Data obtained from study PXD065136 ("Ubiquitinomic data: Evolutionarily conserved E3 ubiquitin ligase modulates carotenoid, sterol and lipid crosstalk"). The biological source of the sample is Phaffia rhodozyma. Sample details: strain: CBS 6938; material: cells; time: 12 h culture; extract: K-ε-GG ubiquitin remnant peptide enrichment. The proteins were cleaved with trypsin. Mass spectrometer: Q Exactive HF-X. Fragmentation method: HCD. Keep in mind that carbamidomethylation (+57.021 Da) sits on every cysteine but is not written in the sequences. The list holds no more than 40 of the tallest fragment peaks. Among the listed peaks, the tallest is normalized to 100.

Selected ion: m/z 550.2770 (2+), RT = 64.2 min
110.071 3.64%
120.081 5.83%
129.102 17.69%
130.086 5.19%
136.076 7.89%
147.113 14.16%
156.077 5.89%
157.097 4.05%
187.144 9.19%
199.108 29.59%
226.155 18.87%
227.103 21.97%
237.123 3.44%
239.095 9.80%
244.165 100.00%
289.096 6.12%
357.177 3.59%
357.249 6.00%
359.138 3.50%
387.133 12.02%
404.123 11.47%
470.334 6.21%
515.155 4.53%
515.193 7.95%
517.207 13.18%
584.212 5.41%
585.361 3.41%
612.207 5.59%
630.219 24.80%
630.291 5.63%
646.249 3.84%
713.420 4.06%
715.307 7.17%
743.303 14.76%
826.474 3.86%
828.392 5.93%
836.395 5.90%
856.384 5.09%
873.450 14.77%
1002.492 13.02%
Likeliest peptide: PECQDLLPK
Estimated confidence: 0.99
Also possible: -
Mods: only the fixed ones; Elemental formula: C47H78N12O16S; Precursor mass error: +1.4 ppm; Explained intensity: 83%; Neutral mass: 1098.539 Da
Marked peaks:
- y2, 244.165
- a2, 199.108
- b5, 630.219
- b2, 227.103
- y2-H2O, 226.155
- y1-H2O, 129.102
- y7, 873.450
- b6, 743.303
- y1, 147.113
- internal CQDL, 517.207
- y8, 1002.492
- b3, 387.133
- internal CQD, 404.123
- b4, 515.193
- a6, 715.307
- y4, 470.334
- internal CQ, 289.096
- y3, 357.249
- a7, 828.392
- b5-H2O, 612.207
- y1-NH3, 130.086
- b7, 856.384
- y6, 713.420
- internal QDL, 357.177
- a3, 359.138
- y5, 585.361